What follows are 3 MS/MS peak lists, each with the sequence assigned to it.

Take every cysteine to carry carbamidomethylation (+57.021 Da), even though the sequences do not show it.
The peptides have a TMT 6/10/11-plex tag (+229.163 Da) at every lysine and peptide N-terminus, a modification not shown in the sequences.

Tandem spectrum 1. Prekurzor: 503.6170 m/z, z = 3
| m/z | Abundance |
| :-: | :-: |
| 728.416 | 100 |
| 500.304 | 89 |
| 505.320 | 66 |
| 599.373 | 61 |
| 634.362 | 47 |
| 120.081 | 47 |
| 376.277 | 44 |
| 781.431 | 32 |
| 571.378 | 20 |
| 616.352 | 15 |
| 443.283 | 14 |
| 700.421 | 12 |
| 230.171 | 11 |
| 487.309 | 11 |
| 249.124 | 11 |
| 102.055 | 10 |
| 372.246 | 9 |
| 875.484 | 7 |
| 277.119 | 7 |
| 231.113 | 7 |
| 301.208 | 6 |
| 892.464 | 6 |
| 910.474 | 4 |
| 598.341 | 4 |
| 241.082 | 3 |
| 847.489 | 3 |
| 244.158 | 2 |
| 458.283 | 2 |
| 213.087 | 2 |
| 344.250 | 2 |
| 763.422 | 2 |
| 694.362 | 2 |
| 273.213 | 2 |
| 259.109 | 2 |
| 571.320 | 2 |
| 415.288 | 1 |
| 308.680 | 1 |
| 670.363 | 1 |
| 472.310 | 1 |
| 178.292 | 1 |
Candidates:
  AAAGVEFEEK - near certain
Calculated mass: 1507.8288 Da | Mass error: +0.2 ppm | Residues the ladder does not order: none
Assigned peaks:
  376.277 y1+
  505.320 y2+
  634.362 y3+
  781.431 y4+
  910.474 y5+
  301.208 b1+
  372.246 b2+
  443.283 b3+
  500.304 b4+
  599.373 b5+
  728.416 b6+
  875.484 b7+
  487.309 y2-H2O+
  244.158 y2-H2O++
  616.352 y3-H2O+
  308.680 y3-H2O++
  763.422 y4-H2O+
  892.464 y5-H2O+
  273.213 a1+
  344.250 a2+
  415.288 a3+
  472.310 a4+
  571.378 a5+
  700.421 a6+
  847.489 a7+
  249.124 internal EF-CO
  259.109 internal EF-H2O
  277.119 internal EF
  102.055 imm. E
  120.081 imm. F
  230.171 tag ion

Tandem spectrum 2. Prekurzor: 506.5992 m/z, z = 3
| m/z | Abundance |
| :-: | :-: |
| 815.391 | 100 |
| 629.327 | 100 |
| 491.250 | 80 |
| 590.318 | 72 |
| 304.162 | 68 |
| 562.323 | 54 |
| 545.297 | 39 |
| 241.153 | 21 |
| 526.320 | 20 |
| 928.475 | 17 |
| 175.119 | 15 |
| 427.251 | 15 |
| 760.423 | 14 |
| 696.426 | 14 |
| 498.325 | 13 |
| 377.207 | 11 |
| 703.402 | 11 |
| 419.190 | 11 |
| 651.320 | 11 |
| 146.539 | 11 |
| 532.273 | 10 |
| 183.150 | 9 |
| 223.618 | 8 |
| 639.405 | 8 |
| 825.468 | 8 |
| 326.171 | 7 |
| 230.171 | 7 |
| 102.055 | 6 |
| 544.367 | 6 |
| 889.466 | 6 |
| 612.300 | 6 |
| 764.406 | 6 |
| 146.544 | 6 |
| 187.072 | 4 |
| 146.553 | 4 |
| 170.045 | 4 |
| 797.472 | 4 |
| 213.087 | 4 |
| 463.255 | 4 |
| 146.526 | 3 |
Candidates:
  M(ox)NVIGEPIDER - near certain
Calculated mass: 1516.7758 Da | Mass error: -0.0 ppm | Residues the ladder does not order: none
Assigned peaks:
  175.119 y1+
  304.162 y2+
  419.190 y3+
  532.273 y4+
  629.327 y5+
  815.391 y7+
  928.475 y8+
  377.207 b1+
  491.250 b2+
  590.318 b3+
  703.402 b4+
  760.423 b5+
  889.466 b6+
  612.300 y5-NH3+
  427.251 b2-CH4SO+
  526.320 b3-CH4SO+
  639.405 b4-CH4SO+
  696.426 b5-CH4SO+
  825.468 b6-CH4SO+
  463.255 a2+
  562.323 a3+
  187.072 internal GE
  326.171 internal PID
  102.055 imm. E
  230.171 tag ion

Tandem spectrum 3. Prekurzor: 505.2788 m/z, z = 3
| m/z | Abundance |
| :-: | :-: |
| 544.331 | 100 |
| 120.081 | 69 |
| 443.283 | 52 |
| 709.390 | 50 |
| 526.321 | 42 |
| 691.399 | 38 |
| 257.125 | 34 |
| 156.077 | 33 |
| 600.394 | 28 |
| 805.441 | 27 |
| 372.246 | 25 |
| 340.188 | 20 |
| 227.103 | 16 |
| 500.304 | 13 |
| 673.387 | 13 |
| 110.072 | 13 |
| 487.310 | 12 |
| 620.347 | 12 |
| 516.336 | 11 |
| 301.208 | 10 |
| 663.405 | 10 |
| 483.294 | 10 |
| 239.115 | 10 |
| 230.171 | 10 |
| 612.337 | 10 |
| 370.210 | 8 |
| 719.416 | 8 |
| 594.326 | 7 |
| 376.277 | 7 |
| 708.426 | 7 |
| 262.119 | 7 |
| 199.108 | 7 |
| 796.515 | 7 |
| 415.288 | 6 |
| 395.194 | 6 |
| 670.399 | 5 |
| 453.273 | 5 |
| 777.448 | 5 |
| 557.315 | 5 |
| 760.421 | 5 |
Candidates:
  AAATFNPELITH - near certain
Calculated mass: 1512.8139 Da | Mass error: +0.4 ppm | Residues the ladder does not order: none
Assigned peaks:
  156.077 y1+
  257.125 y2+
  370.210 y3+
  483.294 y4+
  612.337 y5+
  709.390 y6+
  301.208 b1+
  372.246 b2+
  443.283 b3+
  544.331 b4+
  691.399 b5+
  805.441 b6+
  239.115 y2-H2O+
  594.326 y5-H2O+
  526.321 b4-H2O+
  673.387 b5-H2O+
  415.288 a3+
  516.336 a4+
  663.405 a5+
  777.448 a6+
  199.108 internal PE-CO
  227.103 internal PE
  262.119 internal FN
  340.188 internal PEL
  453.273 internal PELI
  110.072 imm. H
  120.081 imm. F
  230.171 tag ion

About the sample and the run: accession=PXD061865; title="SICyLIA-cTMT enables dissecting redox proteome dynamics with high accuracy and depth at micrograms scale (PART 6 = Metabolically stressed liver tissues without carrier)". The sample was obtained from Mus musculus. Liver lysed in SDS buffer with light IAA; reversible oxidations reduced with DTT and alkylated with heavy IAA; TCA precipitation, Lys-C/trypsin digestion, TMT labelling, high-pH reverse-phase fractionation, nano-LC-MS/MS on Orbitrap Fusion Lumos; MaxQuant. Sample conditions: strain: C57BL/6J background; material: liver; tmt channels: wild type and ob/ob mouse livers. Enzyme used for proteolysis: trypsin. For these measurements the instrument was Orbitrap Fusion Lumos. Charge deconvolution was applied to those fragments whose charge was readable.